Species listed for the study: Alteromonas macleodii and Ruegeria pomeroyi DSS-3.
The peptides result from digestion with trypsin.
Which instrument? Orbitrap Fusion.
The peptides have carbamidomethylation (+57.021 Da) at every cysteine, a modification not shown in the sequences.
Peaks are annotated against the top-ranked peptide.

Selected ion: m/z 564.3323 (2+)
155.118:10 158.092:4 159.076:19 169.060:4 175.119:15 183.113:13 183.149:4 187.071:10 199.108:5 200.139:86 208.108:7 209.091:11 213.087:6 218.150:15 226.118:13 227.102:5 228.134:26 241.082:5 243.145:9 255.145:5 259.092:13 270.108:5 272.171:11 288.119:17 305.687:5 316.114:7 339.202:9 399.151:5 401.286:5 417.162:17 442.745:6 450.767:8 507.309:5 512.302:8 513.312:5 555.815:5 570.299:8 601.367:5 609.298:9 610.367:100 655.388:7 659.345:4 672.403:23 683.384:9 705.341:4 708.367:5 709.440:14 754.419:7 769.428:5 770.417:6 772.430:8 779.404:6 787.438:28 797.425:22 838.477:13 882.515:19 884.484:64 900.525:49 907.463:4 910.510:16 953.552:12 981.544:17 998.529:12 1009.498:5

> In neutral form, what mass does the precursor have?
It comes to 1126.650 Da, via (m/z − 1.00728) × 2.

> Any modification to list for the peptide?
No, none.

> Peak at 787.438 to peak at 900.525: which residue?
gap=113.087; residue=leucine or isoleucine (L/I); residue mass=113.084

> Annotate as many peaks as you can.
m/z 200.139: a2+
m/z 218.150: y2+
m/z 228.134: b2+
m/z 450.767: y8++
m/z 507.309: y9++
m/z 555.815: p-NH3++
m/z 655.388: a6+
m/z 683.384: b6+
m/z 769.428: y7-H2O+
m/z 770.417: y7-NH3+
m/z 787.438: y7+
m/z 797.425: b7+
m/z 882.515: y8-H2O+
m/z 900.525: y8+
m/z 910.510: b8+
m/z 953.552: a9+
m/z 981.544: b9+

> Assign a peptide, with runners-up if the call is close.
  NILGRENLAK (99%)
Probably mixed in: TGEEVPIQPR/2 at m/z 563.30, with b2+ 159.076, y1+ 175.119, y2+ 272.171, b3+ 288.119, b4+ 417.162, y4+ 513.312, y5+ 610.367, y6+ 709.440, y7+ 838.477